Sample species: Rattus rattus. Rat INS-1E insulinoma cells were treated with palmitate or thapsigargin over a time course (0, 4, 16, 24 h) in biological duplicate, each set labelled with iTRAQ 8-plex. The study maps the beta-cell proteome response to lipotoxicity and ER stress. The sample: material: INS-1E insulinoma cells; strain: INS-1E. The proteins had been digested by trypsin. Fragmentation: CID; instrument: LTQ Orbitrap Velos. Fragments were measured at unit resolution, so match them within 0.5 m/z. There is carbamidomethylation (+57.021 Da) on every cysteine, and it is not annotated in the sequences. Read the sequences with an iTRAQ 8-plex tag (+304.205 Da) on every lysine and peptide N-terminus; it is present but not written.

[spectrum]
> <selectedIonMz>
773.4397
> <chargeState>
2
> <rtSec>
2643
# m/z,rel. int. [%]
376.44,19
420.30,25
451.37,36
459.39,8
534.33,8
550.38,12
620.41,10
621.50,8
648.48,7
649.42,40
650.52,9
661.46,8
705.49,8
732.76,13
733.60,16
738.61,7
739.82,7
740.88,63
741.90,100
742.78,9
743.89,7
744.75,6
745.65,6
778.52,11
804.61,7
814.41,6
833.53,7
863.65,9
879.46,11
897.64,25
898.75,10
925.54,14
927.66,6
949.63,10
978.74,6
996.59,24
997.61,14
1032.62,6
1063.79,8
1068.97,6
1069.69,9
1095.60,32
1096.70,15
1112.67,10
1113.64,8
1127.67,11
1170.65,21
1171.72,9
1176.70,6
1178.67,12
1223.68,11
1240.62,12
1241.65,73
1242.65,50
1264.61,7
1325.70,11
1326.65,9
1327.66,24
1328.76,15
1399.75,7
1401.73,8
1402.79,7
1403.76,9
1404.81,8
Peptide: ATGDEFAVK
Reliability: firm
Modifications: only the fixed ones
Chemical formula: C55[13C]14H112N16[15N]2O21
Calculated mass: 1544.8660 Da
Precursor mass error: -0.7 ppm
Backbone bonds with an ion: 8 of 8
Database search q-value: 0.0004
Protein: Phosphorylase b kinase gamma catalytic chain, liver/testis isoform (Phkg2, P31325)
Residues: 45-53
Order taken from the database: none
Fragment matches: 649.42 b4, 451.37 y1, 1095.60 b8, 897.64 y5, 996.59 b7, 1170.65 y8, 376.44 b1, 1096.70 b8 isotope, 925.54 b6, 997.61 b7 isotope, 550.38 y2, 778.52 b5, 898.75 y5 isotope, 1171.72 y8 isotope, 1069.69 y7, 650.52 b4 isotope, 621.50 y3, 534.33 b3, 459.39 b2-H2O